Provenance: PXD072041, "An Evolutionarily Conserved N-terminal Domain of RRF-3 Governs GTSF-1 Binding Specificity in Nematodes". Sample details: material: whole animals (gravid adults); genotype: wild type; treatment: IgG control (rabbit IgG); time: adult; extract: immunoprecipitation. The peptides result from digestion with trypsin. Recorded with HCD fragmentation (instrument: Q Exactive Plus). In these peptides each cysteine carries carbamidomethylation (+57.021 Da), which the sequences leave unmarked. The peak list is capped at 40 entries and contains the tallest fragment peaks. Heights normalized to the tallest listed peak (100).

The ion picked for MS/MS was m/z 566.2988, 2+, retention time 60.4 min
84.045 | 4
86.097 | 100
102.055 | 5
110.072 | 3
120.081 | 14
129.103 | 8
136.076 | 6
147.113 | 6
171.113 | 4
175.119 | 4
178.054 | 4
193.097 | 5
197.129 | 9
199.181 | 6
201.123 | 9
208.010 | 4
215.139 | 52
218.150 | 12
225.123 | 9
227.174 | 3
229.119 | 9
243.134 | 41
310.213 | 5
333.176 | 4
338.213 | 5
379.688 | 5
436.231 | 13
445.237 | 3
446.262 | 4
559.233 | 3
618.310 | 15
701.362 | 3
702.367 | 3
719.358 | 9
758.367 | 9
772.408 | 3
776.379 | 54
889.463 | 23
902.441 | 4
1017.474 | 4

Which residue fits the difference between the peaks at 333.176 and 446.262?
Observed 113.086, residue mass 113.084, matched to leucine or isoleucine (L/I).

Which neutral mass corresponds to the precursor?
Mass (neutral) 1130.583 Da, computed as (m/z − 1.00728) × 2.

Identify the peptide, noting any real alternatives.
1. ELIGTGDLDAK, very strong, 99%

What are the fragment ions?
84.045 E-H2O immonium; 86.097 L/I immonium; 102.055 a1; 129.103 y1-H2O; 147.113 y1; 171.113 int(IG); 199.181 int(LI-CO); 201.123 y2-NH3; 215.139 a2; 218.150 y2; 225.123 b2-H2O; 227.174 int(LI); 229.119 int(DL); 243.134 b2; 333.176 y3; 379.688 y8-H2O²⁺; 436.231 y9-H2O²⁺; 445.237 y9²⁺; 446.262 y4; 618.310 y6; 719.358 y7; 758.367 y8-H2O; 776.379 y8; 889.463 y9

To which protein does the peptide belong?
FERM domain containing protein (WBGene00099205, A0A2A6BVE8, Pristionchus pacificus), residues 308 to 318.

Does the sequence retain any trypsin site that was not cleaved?
Zero.

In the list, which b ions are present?
b2.